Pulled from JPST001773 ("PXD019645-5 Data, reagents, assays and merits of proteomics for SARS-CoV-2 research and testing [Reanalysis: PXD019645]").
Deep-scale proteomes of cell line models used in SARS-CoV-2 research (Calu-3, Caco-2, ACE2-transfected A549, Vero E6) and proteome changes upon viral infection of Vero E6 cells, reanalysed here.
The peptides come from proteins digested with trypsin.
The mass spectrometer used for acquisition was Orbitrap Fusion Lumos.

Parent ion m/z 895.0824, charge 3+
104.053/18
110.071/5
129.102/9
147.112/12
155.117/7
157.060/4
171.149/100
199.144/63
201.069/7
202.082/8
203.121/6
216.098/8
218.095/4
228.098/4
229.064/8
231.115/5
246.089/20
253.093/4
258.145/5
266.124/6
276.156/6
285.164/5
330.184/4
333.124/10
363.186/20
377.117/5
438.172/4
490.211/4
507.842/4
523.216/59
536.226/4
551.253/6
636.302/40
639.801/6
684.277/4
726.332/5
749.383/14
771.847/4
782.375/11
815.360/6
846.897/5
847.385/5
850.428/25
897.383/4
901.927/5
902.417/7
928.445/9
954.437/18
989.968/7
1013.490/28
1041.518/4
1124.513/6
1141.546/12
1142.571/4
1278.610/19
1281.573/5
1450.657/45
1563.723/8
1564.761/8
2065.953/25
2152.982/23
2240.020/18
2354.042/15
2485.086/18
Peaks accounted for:
147.11	y1 +K
276.16	y2 +E
363.19	y3 +S
523.22	y4 +C[+57.0215]
636.30	y5 +I
749.38	y6 +I
850.43	y7 +T
1013.49	y8 +Y
1141.55	y9 +Q
1278.61	y10 +H
639.80	y10^2+
1450.66	y12 +GD
1563.72	y13 +I
782.38	y13^2+
846.90	y14^2+ +E
954.44	y16^2+ +SQ
989.97	y17^2+ +A
2065.95	y18 +S
2152.98	y19 +S
2240.02	y20 +S
2354.04	y21 +N
2485.09	y22 +M
199.14	b2 +VV
330.18	b3 +M
771.85	b15^2+
129.10	y1-18
258.15	y2-18
1124.51	y9-17
901.93	y15-18^2+
902.42	y15-17^2+
171.15	a2
202.08	internal-NS
203.12	internal-VM-28
216.10	internal-SQ
218.10	internal-MN-28
231.12	internal-VM
246.09	internal-MN
253.09	internal-DH
266.12	internal-HQ
333.12	internal-MNS
438.17	internal-GDHQ
104.05	imm. M
110.07	imm. H
Possible identities:
- VVMNSSSASQEIGDHQYTIIC[+57.0215]SEK	0.99
Modified residues: carbamidomethylation on C21 | Elemental formula: C111H179N31O42S2 | Calculated mass: 2682.2265 Da | Mass error: -0.4 ppm | Explained intensity: 87% | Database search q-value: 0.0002 | Observed mass: 2682.225 Da | Order taken from the database: S9-Q10, G13-D14